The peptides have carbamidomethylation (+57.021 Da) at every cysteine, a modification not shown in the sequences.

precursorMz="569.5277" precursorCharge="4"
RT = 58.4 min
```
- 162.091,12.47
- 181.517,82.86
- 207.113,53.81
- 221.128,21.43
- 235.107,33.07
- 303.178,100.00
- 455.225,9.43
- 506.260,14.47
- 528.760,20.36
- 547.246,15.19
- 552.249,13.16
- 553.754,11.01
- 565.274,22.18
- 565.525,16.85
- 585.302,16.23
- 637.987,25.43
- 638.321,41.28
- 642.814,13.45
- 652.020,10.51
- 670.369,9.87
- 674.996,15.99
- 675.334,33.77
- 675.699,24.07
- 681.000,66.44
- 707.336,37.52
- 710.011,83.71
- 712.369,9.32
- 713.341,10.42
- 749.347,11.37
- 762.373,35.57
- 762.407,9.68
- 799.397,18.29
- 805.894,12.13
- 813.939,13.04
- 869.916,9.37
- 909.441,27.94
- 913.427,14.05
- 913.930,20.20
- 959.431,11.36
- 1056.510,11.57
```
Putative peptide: FSEGEKAIEDLFFSKEDQR
Estimated confidence: 0.99
Formula: C101H151N25O35; Precursor mass error: +0.5 ppm; Matched intensity: 66%; Bond coverage: 13 of 18
Assignments: a2 at 207.11, b2 at 235.11, y2 at 303.18, y7^2+ at 455.23, y8^2+ at 528.76, y4 at 547.25, b10^2+ at 553.75, parent-NH3^4+ at 565.27, parent-NH3^4+ isotope at 565.53, y9^2+ at 585.30, y16^3+ at 637.99, y16^3+ isotope at 638.32, y10^2+ at 642.81, y17^3+ at 681.00, y11^2+ at 707.34, y18^3+ at 710.01, b7 at 749.35, y6 at 762.37, y13^2+ at 799.40, y7 at 909.44, y8 at 1056.51

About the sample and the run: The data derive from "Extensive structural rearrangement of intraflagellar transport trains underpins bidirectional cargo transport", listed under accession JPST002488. The analysed material came from Chlamydomonas reinhardtii. Conditions of this sample: strain: CC-4422 (dhc1b-3, mt+); genotype: dhc1b-3 temperature-sensitive dynein-2 heavy chain mutant; material: cilia; treatment: 34 °C for 10 hours, in situ DSSO cross-linking; medium: Tris-acetate-phosphate (TAP); extract: DSSO cross-linked peptides, size exclusion chromatography fraction; fraction: SEC C4. Digestion enzyme: trypsin. The measurements were made on Orbitrap Eclipse.